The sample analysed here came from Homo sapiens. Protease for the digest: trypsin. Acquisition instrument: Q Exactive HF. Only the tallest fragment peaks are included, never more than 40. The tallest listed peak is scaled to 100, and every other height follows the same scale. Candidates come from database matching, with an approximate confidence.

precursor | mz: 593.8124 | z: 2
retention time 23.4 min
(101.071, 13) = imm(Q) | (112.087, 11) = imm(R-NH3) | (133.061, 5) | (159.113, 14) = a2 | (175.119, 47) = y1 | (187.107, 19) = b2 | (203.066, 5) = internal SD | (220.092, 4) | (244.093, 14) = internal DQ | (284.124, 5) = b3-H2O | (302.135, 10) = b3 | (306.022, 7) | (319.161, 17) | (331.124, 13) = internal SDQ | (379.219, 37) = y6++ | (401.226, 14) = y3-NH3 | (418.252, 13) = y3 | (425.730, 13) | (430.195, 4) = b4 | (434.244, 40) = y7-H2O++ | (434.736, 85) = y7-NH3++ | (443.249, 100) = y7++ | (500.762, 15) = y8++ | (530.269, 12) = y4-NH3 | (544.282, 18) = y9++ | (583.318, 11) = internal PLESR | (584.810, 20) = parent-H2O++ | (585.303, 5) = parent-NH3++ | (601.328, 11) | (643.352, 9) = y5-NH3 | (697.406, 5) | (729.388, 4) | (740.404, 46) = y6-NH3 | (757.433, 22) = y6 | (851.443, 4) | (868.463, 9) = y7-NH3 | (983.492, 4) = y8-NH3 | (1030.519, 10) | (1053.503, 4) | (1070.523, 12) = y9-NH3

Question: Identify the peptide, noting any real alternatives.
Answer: {"VSDQPLESRR": 0.99}

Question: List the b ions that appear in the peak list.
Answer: b2, b3 and b4.